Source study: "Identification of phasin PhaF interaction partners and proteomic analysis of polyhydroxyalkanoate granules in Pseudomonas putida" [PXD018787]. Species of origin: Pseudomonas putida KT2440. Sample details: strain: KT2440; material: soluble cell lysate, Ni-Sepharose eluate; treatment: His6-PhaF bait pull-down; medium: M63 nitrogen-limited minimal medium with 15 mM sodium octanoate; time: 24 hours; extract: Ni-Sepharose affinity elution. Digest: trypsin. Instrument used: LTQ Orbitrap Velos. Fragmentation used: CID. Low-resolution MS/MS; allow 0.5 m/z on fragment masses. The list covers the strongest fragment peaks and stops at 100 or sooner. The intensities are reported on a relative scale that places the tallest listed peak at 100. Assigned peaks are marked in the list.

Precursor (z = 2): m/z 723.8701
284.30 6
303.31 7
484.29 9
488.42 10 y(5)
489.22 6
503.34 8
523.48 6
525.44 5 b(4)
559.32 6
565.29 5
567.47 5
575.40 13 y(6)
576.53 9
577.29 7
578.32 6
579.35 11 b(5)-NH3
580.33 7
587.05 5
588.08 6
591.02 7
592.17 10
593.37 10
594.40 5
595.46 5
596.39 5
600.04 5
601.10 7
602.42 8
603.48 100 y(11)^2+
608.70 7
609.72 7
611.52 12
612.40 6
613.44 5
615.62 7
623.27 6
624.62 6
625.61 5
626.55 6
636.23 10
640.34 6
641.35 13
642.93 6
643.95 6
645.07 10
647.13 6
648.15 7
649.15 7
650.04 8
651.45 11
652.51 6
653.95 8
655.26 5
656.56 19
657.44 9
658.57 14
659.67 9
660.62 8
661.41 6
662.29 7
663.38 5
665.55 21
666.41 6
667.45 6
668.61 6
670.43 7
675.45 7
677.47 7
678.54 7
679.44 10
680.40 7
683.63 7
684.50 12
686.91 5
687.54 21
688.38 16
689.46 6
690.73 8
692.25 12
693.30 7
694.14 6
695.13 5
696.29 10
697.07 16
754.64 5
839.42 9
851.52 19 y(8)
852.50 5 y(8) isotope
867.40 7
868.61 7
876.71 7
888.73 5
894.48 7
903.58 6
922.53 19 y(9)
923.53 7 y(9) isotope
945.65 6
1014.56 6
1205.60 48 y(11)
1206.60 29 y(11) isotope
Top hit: QLPWAEFSGGQVK
Match confidence: 98%
Modifications: none | Monoisotopic mass: 1445.7303 Da | Backbone bonds with an ion: 5 of 12 | Organism: Pseudomonas putida | Precursor neutral mass: 1445.726 Da | Order taken from the database: Q1-L2, P3-W4, E6-F7, G9-K13